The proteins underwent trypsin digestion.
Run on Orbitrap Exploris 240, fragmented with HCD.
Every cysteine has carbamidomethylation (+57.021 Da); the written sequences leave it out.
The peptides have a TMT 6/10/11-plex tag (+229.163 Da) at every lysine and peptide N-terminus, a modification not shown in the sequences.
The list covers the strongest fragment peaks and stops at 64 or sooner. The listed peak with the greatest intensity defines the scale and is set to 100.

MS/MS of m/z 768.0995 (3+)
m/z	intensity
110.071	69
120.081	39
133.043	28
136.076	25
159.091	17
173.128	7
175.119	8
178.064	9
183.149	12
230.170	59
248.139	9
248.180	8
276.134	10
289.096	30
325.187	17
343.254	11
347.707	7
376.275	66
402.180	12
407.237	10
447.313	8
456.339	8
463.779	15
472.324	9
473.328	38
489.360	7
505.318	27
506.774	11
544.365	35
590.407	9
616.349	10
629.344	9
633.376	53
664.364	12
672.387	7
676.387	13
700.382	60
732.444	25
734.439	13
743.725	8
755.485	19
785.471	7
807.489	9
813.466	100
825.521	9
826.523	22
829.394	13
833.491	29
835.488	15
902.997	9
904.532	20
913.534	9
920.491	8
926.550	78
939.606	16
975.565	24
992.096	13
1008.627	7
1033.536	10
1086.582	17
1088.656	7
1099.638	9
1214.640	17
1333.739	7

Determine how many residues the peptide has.
Residue count: 17.

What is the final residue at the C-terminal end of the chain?
K, that is, lysine.

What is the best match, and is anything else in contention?
LDNGALLCQLAATVQEK (0.99)

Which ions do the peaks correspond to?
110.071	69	?
120.081	39	?
133.043	28	Imm-C(cam)
136.076	25	?
159.091	17	?
173.128	7	?
175.119	8	?
178.064	9	?
183.149	12	?
230.170	59	tag ion
248.139	9	?
248.180	8	?
276.134	10	?
289.096	30	internal CQ
325.187	17	?
343.254	11	b1
347.707	7	?
376.275	66	y1
402.180	12	internal LCQ
407.237	10	?
447.313	8	?
456.339	8	?
463.779	15	?
472.324	9	?
473.328	38	?
489.360	7	?
505.318	27	y2
506.774	11	?
544.365	35	?
590.407	9	?
616.349	10	y3-NH3
629.344	9	b4
633.376	53	y3
664.364	12	?
672.387	7	a5
676.387	13	?
700.382	60	b5
732.444	25	y4
734.439	13	?
743.725	8	?
755.485	19	?
785.471	7	a6
807.489	9	?
813.466	100	b6
825.521	9	?
826.523	22	?
829.394	13	?
833.491	29	y5
835.488	15	?
902.997	9	?
904.532	20	y6
913.534	9	?
920.491	8	?
926.550	78	b7
939.606	16	?
975.565	24	y7
992.096	13	?
1008.627	7	?
1033.536	10	?
1086.582	17	b8
1088.656	7	y8
1099.638	9	?
1214.640	17	b9
1333.739	7	?
Apparently also in the isolation window: LILADALCYAHTFNPK, 3+, precursor 769.10. Ions: b2 (456.34) | y2 (473.33) | y4 (734.44) | b5 (755.49) | b6 (826.52) | y5 (835.49) | b7 (939.61) | b8 (1099.64) | b10 (1333.74)